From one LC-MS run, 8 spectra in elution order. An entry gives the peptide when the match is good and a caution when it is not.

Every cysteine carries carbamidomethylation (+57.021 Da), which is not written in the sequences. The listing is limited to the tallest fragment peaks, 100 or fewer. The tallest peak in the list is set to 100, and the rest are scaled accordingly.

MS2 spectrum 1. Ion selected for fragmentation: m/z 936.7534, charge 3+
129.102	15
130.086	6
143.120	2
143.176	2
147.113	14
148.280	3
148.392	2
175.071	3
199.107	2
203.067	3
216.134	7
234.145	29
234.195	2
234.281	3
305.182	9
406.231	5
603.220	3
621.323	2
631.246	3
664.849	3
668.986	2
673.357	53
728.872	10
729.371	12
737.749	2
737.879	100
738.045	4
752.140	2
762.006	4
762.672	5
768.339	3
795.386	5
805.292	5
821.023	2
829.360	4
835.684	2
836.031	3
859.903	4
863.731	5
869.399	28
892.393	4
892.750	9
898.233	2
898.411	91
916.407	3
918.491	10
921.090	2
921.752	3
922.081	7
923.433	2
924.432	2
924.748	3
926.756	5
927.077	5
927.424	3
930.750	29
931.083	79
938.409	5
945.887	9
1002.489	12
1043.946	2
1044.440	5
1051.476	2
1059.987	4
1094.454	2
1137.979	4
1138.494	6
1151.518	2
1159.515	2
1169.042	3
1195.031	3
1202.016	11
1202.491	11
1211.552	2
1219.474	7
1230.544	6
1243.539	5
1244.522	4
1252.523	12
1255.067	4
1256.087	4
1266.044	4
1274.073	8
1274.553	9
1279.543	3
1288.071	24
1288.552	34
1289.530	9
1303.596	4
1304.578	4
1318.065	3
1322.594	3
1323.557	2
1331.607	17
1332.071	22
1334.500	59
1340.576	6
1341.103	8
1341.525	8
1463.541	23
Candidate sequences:
* DSPSSSEDREEDEPSSRPVTSQTASK (prob. 0.99)
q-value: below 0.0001
Peak labels: 147.113: y1 | 234.145: y2 | 305.182: y3 | 406.231: y4 | 621.323: y6 | 918.491: y9 | 673.357: y13²⁺ | 737.879: y14²⁺ | 795.386: y15²⁺ | 924.432: y17²⁺ | 1002.489: y18²⁺ | 1211.552: y22²⁺ | 1255.067: y23²⁺ | 1303.596: y24²⁺ | 869.399: y24³⁺ | 898.411: y25³⁺ | 203.067: b2 | 805.292: b8 | 1219.474: b11 | 1334.500: b12 | 1463.541: b13 | 945.887: b17²⁺ | 1043.946: b19²⁺ | 1137.979: b21²⁺ | 1202.016: b22²⁺ | 1288.071: b24²⁺ | 129.102: y1-H2O | 130.086: y1-NH3 | 216.134: y2-H2O | 664.849: y13-NH3²⁺ | 728.872: y14-H2O²⁺ | 729.371: y14-NH3²⁺ | 1051.476: y19-NH3²⁺ | 1159.515: y21-NH3²⁺ | 1243.539: b23-H2O²⁺ | 1279.543: b24-NH3²⁺ | 175.071: a2 | 930.750: parent-H2O³⁺ | 931.083: parent-NH3³⁺ | 1044.440: b19²⁺+i

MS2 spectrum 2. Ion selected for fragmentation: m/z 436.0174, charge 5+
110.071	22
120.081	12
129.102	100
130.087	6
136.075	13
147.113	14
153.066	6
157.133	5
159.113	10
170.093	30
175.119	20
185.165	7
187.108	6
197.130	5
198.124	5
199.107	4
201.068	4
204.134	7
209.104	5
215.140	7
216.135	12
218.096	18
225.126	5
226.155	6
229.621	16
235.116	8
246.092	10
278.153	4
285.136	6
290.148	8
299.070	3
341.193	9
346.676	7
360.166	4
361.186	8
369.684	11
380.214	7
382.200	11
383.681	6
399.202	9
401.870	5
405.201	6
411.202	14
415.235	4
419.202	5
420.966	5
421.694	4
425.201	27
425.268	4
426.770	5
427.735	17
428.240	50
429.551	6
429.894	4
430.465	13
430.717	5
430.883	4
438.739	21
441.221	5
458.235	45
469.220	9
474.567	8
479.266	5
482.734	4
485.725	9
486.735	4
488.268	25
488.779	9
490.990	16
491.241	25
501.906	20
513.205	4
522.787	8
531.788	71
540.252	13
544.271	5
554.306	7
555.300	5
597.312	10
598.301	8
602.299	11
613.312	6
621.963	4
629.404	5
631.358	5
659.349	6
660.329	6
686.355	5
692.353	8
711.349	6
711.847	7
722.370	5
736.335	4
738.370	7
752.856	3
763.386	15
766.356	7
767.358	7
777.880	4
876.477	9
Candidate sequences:
* SKPSFHAPEPKPHYDPADR (prob. 0.99)
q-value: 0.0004
Peak labels: 175.119: y1 | 290.148: y2 | 361.186: y3 | 458.235: y4 | 229.621: y4²⁺ | 736.335: y6 | 485.725: y8²⁺ | 598.301: y10²⁺ | 399.202: y10³⁺ | 711.349: y12²⁺ | 474.567: y12³⁺ | 621.963: y16³⁺ | 216.135: b2 | 491.241: b9²⁺ | 198.124: b2-H2O | 199.107: b2-NH3 | 738.370: b7-NH3 | 369.684: b7-NH3²⁺ | 482.734: b9-NH3²⁺ | 469.220: int(PSFH) | 110.071: immonium H | 120.081: immonium F | 136.075: immonium Y | 711.847: y12²⁺+i

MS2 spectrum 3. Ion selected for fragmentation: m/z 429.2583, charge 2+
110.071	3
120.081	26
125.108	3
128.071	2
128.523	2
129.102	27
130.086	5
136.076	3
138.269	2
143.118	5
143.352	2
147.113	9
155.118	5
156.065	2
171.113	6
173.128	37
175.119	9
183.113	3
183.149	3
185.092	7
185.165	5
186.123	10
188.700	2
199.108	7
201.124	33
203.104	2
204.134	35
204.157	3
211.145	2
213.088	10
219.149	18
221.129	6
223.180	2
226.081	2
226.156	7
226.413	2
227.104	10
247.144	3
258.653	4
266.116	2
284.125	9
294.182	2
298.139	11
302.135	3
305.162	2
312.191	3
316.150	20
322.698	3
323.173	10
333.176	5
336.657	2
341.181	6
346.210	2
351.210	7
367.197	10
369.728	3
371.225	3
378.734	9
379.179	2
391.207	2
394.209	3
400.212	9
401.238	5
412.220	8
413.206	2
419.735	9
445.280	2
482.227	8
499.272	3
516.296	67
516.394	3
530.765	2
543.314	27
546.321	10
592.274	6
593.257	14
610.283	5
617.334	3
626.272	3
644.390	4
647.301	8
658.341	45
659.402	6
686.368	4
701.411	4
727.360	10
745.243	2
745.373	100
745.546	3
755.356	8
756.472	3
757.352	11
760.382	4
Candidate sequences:
* TPLTVAQK (prob. 0.90)
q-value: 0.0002
Peak labels: 147.113: y1 | 346.210: y3 | 445.280: y4 | 546.321: y5 | 659.402: y6 | 756.472: y7 | 378.734: y7²⁺ | 199.108: b2 | 312.191: b3 | 129.102: y1-H2O | 130.086: y1-NH3 | 369.728: y7-H2O²⁺ | 294.182: b3-H2O | 171.113: a2
Apparently also in the isolation window: LSDIPEGK/2 at m/z 429.73, with 201.124: b2 | 204.134: y2 | 316.150: b3 | 333.176: y3 | 543.314: y5 | 658.341: y6 | 745.373: y7

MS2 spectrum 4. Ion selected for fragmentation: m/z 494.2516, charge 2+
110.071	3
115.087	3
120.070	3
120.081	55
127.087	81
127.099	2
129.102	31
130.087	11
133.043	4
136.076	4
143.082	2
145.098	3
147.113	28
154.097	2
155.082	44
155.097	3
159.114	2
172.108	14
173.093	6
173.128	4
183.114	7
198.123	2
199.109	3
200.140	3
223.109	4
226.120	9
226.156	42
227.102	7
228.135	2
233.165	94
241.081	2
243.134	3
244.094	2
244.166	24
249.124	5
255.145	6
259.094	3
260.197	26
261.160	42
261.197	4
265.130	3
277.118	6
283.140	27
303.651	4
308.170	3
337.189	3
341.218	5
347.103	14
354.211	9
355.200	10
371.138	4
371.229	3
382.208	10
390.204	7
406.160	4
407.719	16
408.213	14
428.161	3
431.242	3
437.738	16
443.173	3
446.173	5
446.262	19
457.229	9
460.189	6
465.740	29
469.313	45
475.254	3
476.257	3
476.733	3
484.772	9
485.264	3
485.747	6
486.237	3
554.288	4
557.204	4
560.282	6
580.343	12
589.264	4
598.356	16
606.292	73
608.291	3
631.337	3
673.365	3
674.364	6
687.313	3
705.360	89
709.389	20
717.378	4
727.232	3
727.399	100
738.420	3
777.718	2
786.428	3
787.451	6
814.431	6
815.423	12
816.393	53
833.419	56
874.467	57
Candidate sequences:
* GPQVCGELK (prob. 0.99)
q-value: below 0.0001
Peak labels: 147.113: y1 | 260.197: y2 | 446.262: y4 | 606.292: y5 | 303.651: y5²⁺ | 705.360: y6 | 833.419: y7 | 465.740: y8²⁺ | 155.082: b2 | 283.140: b3 | 382.208: b4 | 129.102: y1-H2O | 130.087: y1-NH3 | 371.229: y3-H2O | 589.264: y5-NH3 | 816.393: y7-NH3 | 457.229: y8-NH3²⁺ | 265.130: b3-H2O | 127.087: a2 | 255.145: a3 | 354.211: a4 | 198.123: int(PQ-CO) | 200.140: int(QV-CO) | 226.120: int(PQ) | 228.135: int(QV) | 243.134: int(EL) | 347.103: int(CGE) | 446.173: int(VCGE) | 460.189: int(CGEL) | 133.043: immonium C(cam)

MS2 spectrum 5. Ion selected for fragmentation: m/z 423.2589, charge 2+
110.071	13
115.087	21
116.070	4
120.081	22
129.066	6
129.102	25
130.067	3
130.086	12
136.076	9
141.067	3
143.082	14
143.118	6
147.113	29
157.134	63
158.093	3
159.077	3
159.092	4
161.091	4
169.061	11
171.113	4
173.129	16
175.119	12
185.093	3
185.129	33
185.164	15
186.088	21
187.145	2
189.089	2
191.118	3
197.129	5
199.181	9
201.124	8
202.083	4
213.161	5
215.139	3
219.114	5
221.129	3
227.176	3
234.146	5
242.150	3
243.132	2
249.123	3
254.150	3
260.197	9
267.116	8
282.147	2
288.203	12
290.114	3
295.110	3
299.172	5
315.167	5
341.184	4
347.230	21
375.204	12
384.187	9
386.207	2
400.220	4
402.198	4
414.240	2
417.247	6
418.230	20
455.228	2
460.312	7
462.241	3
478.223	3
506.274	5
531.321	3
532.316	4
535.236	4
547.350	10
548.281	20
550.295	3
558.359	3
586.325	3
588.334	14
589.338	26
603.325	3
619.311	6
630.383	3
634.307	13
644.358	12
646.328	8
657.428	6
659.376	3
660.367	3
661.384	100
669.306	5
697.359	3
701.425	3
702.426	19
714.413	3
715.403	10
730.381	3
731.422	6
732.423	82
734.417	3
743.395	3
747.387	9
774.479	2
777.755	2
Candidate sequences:
* LANSISLK (prob. 0.99)
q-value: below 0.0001
Peak labels: 147.113: y1 | 260.197: y2 | 347.230: y3 | 460.312: y4 | 547.350: y5 | 661.384: y6 | 732.423: y7 | 185.129: b2 | 299.172: b3 | 386.207: b4 | 586.325: b6 | 129.102: y1-H2O | 130.086: y1-NH3 | 644.358: y6-NH3 | 714.413: y7-H2O | 715.403: y7-NH3 | 282.147: b3-NH3 | 157.134: a2 | 158.093: int(AN-CO) | 173.129: int(SI-CO) | 186.088: int(AN) | 201.124: int(SI) | 202.083: int(NS) | 315.167: int(NSI) | 402.198: int(NSIS)

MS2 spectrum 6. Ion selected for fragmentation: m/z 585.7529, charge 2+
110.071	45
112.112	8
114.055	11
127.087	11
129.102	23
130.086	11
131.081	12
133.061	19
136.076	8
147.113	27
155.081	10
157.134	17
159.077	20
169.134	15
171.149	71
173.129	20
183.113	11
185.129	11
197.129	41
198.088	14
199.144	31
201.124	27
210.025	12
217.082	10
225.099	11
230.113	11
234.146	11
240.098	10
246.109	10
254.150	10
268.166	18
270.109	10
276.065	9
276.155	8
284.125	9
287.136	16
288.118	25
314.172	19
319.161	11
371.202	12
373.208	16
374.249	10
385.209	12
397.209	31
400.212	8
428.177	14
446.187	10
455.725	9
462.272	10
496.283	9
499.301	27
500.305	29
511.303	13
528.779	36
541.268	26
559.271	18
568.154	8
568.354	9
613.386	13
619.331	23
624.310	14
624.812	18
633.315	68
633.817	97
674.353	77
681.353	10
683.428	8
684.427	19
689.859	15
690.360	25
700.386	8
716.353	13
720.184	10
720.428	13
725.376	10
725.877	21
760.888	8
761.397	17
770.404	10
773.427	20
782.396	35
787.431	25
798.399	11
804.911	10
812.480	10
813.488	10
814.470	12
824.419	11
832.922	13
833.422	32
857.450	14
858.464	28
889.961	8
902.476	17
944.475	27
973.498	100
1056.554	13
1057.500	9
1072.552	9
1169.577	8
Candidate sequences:
* [Acetyl]-ADCYTELEK (prob. 0.90)
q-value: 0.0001
Peak labels: 147.113: y1 | 276.155: y2 | 619.331: y5 | 782.396: y6 | 114.055: b1 | 129.102: y1-H2O | 130.086: y1-NH3 | 136.076: immonium Y
Apparently also in the isolation window: VVDALGNAIDGK/2 at m/z 586.32, with 199.144: b2 | 314.172: b3 | 319.161: y3 | 385.209: b4 | 787.431: y8 | 858.464: y9 | 973.498: y10

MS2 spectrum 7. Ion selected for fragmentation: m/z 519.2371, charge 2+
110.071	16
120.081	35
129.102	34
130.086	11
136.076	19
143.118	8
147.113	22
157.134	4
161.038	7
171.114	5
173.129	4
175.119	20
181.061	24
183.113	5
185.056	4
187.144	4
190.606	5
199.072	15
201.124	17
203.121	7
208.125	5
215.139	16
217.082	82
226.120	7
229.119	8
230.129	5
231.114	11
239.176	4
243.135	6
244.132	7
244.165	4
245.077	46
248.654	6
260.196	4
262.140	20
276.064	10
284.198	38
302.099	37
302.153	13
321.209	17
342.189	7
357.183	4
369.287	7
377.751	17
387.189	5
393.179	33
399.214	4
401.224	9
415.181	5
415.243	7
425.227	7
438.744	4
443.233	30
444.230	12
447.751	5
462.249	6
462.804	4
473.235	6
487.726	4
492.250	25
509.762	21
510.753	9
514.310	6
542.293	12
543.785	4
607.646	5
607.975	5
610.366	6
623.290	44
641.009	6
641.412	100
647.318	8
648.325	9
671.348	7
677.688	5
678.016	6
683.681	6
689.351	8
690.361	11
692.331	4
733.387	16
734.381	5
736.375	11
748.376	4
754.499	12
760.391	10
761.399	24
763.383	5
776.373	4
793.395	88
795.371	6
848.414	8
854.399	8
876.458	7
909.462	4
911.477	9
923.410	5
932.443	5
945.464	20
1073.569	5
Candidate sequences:
* DEGLMVMDK (prob. 0.99)
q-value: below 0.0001
Peak labels: 147.113: y1 | 262.140: y2 | 393.179: y3 | 492.250: y4 | 623.290: y5 | 736.375: y6 | 793.395: y7 | 245.077: b2 | 302.099: b3 | 415.181: b4 | 129.102: y1-H2O | 130.086: y1-NH3 | 244.132: y2-H2O | 776.373: y7-NH3 | 217.082: a2 | 387.189: a4 | 302.153: int(GLM) | 401.224: int(GLMV)

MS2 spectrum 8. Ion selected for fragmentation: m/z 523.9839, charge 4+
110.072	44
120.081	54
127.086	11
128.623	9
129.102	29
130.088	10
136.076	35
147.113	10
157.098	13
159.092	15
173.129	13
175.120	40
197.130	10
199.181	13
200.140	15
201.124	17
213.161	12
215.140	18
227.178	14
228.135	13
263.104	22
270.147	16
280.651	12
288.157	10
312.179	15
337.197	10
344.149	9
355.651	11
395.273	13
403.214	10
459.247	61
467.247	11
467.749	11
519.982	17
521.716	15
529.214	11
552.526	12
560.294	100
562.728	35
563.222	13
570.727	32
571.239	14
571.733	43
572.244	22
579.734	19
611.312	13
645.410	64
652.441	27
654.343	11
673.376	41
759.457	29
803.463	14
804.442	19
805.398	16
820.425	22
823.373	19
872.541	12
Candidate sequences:
* PSQMEHAMETMM[Oxidation]LTFHR (prob. 0.65)
* PSQMEHAM[Oxidation]ETMMLTFHR (prob. 0.20)
* PSQMEHAMETM[Oxidation]MLTFHR (prob. 0.10)
Peak labels, taking the likeliest candidate: 175.120: y1 | 312.179: y2 | 459.247: y3 | 560.294: y4 | 280.651: y4²⁺ | 673.376: y5 | 337.197: y5²⁺ | 820.425: y6 | 355.651: b6²⁺ | 571.733: b10²⁺ | 562.728: b10-H2O²⁺ | 563.222: b10-NH3²⁺ | 157.098: a2 | 197.130: int(LT-H2O) | 215.140: int(LT) | 110.072: immonium H | 120.081: immonium F

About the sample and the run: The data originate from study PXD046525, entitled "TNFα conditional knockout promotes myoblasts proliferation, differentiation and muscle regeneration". The sample analysed here came from Mus musculus. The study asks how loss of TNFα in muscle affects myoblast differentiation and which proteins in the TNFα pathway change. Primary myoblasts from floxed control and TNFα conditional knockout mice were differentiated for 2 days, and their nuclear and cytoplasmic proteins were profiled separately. For digestion, trypsin was used. Precursors were fragmented using HCD; instrument: Orbitrap Exploris 480.